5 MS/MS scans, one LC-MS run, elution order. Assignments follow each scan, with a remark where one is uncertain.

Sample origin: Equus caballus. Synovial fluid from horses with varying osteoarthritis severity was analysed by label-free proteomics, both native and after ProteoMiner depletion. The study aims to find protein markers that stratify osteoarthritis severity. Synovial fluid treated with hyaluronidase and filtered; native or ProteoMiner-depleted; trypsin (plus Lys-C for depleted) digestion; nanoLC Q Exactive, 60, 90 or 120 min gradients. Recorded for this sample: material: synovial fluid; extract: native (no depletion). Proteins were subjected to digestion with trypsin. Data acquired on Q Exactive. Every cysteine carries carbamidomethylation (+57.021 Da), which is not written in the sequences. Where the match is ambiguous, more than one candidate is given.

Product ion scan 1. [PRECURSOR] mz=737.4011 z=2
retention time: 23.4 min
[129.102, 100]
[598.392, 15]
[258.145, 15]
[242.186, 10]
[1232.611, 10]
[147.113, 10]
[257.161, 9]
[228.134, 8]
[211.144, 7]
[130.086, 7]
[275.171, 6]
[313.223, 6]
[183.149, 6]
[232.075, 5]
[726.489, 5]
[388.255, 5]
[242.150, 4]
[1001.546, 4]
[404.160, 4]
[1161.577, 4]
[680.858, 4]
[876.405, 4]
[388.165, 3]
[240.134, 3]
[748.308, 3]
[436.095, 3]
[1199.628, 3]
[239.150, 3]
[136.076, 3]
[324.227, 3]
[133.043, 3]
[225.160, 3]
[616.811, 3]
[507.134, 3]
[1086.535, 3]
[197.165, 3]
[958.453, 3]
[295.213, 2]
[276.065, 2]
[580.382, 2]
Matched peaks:
147.113  y1 +K
275.171  y2 +Q
388.255  y3 +L
598.392  y5 +PL
726.489  y6 +K
1001.546  y8 +CD
1161.577  y9 +C
1232.611  y10 +A
616.811  y10^2
680.858  y11^2 +K
242.186  b2 +LK
313.223  b3 +A
748.308  b6 +CCD
876.405  b7 +K
1086.535  b9 +PL
1199.628  b10 +L
129.102  y1-H2O
130.086  y1-NH3
257.161  y2-H2O
258.145  y2-NH3
225.160  b2-NH3
295.213  b3-H2O
183.149  int PL-CO
211.144  int PL
232.075  int AC
242.150  int LQ
276.065  int CD
324.227  int PLL
404.160  int CDK
436.095  int CCD
507.134  int ACCD
133.043  imm(C(cam))
Rank 1: LKACCDKPLLQK
Reliability: confident, 99%
Share of listed intensity explained: 90% | Bonds covered: 9 of 11 | Precursor neutral mass: 1472.788 Da

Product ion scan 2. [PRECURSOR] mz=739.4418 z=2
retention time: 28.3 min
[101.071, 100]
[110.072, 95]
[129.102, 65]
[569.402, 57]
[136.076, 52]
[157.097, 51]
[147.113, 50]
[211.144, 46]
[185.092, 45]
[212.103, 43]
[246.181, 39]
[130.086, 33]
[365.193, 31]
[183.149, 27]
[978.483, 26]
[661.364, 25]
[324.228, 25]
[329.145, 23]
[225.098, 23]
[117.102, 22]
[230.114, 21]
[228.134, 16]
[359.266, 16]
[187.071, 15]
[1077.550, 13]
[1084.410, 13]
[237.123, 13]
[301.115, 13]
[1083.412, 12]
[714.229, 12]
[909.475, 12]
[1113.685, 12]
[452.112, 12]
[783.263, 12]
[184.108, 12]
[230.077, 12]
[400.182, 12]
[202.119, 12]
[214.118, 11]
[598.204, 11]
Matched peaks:
147.113  y1 +K
246.181  y2 +V
359.266  y3 +I
569.402  y5 +PL
1113.685  y10
228.134  b2 +VQ
365.193  b3 +H
909.475  b8
129.102  y1-H2O
130.086  y1-NH3
324.228  int PLI
101.071  imm(Q)
110.072  imm(H)
Rank 1: VQHSTLKDPLIVK
Reliability: confident, 99%
Share of listed intensity explained: 48% | Bonds covered: 6 of 12 | Precursor neutral mass: 1476.869 Da

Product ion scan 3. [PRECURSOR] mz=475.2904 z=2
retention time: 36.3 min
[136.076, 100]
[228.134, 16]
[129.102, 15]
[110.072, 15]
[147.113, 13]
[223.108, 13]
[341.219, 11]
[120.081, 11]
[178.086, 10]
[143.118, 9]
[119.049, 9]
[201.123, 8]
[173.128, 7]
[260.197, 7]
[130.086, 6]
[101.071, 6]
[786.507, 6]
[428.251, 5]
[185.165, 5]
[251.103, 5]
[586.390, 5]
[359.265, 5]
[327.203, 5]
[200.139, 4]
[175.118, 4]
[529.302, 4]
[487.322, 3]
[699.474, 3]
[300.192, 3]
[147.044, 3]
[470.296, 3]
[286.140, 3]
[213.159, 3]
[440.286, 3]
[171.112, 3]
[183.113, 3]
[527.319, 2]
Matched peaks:
147.113  y1 +K
260.197  y2 +I
359.265  y3 +V
487.322  y4 +Q
586.390  y5 +V
699.474  y6 +L
786.507  y7 +S
251.103  b2 +YS
129.102  y1-H2O
130.086  y1-NH3
470.296  y4-NH3
223.108  a2
173.128  int SL-CO
183.113  int SL-H2O
185.165  int LV-CO
200.139  int VQ-CO
201.123  int SL
213.159  int LV
228.134  int VQ
300.192  int SLV
327.203  int VQV
341.219  int LVQ
428.251  int SLVQ
440.286  int LVQV
101.071  imm(Q)
136.076  imm(Y)
Rank 1: YSLVQVIK
Reliability: confident, 99%
Share of listed intensity explained: 79% | Bonds covered: 7 of 7 | Precursor neutral mass: 948.566 Da

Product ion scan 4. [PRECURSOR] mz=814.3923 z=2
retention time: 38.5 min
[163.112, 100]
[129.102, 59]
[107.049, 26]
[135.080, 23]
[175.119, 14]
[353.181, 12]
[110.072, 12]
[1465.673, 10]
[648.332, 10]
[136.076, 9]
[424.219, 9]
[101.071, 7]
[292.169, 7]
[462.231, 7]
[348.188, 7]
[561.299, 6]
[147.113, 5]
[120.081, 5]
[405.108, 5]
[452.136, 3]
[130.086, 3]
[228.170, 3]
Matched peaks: none
Rank 1: no confident match
Precursor neutral mass: 1626.770 Da

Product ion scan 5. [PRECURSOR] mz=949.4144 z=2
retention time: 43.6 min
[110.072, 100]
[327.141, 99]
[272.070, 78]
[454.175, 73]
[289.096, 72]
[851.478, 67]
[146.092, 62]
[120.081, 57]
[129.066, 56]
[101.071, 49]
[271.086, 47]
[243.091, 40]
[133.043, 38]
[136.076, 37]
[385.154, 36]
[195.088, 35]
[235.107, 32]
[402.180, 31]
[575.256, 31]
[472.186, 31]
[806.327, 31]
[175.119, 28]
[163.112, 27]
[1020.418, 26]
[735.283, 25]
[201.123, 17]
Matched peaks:
327.141  y3 +HGN
575.256  y5 +TF
735.283  y6 +C
806.327  y7 +A
1020.418  y9 +VD
289.096  b2 +QC
402.180  b3 +L
271.086  b2-H2O
272.070  b2-NH3
385.154  b3-NH3
472.186  b4-NH3
101.071  a1
195.088  int HG
201.123  int LS
235.107  int SF
110.072  imm(H)
120.081  imm(F)
133.043  imm(C(cam))
Rank 1: QCLSFELVDACTFHGN
Reliability: probable, 90%
Share of listed intensity explained: 68% | Bonds covered: 7 of 15 | Precursor neutral mass: 1896.814 Da